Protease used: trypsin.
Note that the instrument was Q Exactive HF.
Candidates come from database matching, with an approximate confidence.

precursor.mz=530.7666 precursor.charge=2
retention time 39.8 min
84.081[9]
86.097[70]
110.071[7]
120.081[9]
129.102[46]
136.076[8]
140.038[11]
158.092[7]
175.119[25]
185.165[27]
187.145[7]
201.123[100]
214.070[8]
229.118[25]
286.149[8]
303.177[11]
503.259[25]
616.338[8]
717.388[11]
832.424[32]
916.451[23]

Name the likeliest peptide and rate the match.
1. DLDTLAEQR (prob. 99%)

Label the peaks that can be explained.
86.097 imm L/I | 158.092 y1-NH3+ | 175.119 y1+ | 201.123 a2+ | 229.118 b2+ | 286.149 y2-NH3+ | 303.177 y2+ | 503.259 y4+ | 616.338 y5+ | 717.388 y6+ | 832.424 y7+

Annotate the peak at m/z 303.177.
The identity of the m/z 303.177 peak is y2+: the last 2 residues (QR), charge 1+.

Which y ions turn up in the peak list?
y1, y2, y4, y5, y6 and y7.

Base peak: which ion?
That peak, m/z 201.123, is a2+: the first 2 residues (DL), charge 1+, minus CO.